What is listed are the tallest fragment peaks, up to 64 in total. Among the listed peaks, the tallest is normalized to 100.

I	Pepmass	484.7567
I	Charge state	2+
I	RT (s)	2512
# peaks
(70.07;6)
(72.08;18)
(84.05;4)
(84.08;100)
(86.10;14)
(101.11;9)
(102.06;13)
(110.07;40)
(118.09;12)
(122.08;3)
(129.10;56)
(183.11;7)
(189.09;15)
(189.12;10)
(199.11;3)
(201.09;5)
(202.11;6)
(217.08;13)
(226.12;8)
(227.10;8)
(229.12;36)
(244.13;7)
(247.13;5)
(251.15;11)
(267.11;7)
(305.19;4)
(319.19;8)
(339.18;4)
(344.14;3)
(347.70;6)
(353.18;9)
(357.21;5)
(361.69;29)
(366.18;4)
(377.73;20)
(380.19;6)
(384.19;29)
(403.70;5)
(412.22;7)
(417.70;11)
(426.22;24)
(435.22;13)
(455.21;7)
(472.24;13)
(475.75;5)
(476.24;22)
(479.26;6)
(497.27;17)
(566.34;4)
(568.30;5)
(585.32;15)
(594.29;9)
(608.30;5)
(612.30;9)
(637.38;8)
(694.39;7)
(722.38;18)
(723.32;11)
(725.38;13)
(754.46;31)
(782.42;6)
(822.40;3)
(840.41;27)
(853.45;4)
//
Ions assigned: 118.09 y1+ +V, 247.13 y2+ +E, 384.19 y3+ +H, 497.27 y4+ +I, 612.30 y5+ +D, 725.38 y6+ +I, 840.41 y7+ +D, 244.13 b2+ +KD, 357.21 b3+ +I, 472.24 b4+ +D, 585.32 b5+ +I, 722.38 b6+ +H, 361.69 b6++, 426.22 b7++ +E, 229.12 y2-H2O+, 366.18 y3-H2O+, 479.26 y4-H2O+, 594.29 y5-H2O+, 822.40 y7-H2O+, 226.12 b2-H2O+, 227.10 b2-NH3+, 455.21 b4-NH3+, 568.30 b5-NH3+, 353.18 b6-NH3++, 417.70 b7-NH3++, 101.11 a1+, 694.39 a6+, 475.75 precursor-H2O++, 476.24 precursor-NH3++, 251.15 int IH, 267.11 int HE, 344.14 int DID, 380.19 int IHE, 72.08 V immonium, 84.05 E-H2O immonium, 84.08 K-NH3 immonium, 86.10 L/I immonium, 102.06 E immonium, 110.07 H immonium
Interpretation: KDIDIHEV
Estimated probability: 0.99
Alternatives: none found
Monoisotopic mass: 967.4975 Da; Mass error: +1.4 ppm; Bonds covered: 7 of 7; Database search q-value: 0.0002; Protein: Heterogeneous nuclear ribonucleoprotein U (HNRNPU, Q00839); Residues: 352-359; Residues the ladder does not order: none

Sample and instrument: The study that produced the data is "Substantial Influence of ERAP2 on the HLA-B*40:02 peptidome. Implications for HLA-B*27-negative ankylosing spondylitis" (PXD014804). Sample from Homo sapiens. Conditions of this sample: strain: HMy2.C1R transfected with HLA-B*40:02; material: B lymphoblastoid cells; extract: HLA class I-bound peptides (W6/32 immunoaffinity, acid elution). No enzymatic digestion preceded the measurement of these peptides. Precursors were fragmented using HCD; instrument: Q Exactive.